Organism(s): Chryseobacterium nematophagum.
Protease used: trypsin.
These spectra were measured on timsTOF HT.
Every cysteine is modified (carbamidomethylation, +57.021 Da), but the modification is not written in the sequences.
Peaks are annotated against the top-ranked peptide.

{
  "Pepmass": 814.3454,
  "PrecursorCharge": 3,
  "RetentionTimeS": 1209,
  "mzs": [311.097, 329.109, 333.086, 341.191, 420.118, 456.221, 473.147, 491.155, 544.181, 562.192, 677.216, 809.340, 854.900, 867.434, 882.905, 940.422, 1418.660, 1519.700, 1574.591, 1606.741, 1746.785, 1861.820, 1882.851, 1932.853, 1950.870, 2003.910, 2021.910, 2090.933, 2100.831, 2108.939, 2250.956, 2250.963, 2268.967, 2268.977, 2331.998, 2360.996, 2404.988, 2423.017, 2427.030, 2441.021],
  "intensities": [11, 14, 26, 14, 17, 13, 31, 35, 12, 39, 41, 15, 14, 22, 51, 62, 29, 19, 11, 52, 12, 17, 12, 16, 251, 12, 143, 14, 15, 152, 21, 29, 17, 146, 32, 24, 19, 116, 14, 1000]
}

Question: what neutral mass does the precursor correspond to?
The expression (m/z − 1.00728) × 3 evaluates to 2440.014 Da.

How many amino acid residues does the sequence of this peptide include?
It contains 24 residues.

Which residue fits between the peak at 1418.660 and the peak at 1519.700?
The residue mass of threonine (T) is 101.048, which matches the gap of 101.040.

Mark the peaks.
{"341.191": "y_3 +HGK", "456.221": "y_4 +D", "867.434": "y_8", "1418.660": "y_13", "1519.700": "y_14 +T", "1606.741": "y_15 +S", "882.905": "y_17++ +GT", "940.422": "y_18++ +D", "1950.870": "y_19 +A", "2021.910": "y_20 +A", "2108.939": "y_21 +S", "2268.967": "y_22 +C", "333.086": "b_3 +GDC", "420.118": "b_4 +S", "491.155": "b_5 +A", "562.192": "b_6 +A", "677.216": "b_7 +D", "1574.591": "b_16", "2100.831": "b_21", "1746.785": "y_17-H2O", "1861.820": "y_18-H2O", "1932.853": "y_19-H2O", "2003.910": "y_20-H2O", "2090.933": "y_21-H2O", "2250.956": "y_22-H2O", "473.147": "b_5-H2O", "544.181": "b_6-H2O", "2441.021": "prec"}

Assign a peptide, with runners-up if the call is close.
GDCSAADGTSTGGHWNPAKDDHGK (almost certain, 99%)

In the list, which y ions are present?
y3, y4, y8, y13, y14, y15, y17, y18, y19, y20, y21 and y22.

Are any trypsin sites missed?
1, namely after K19.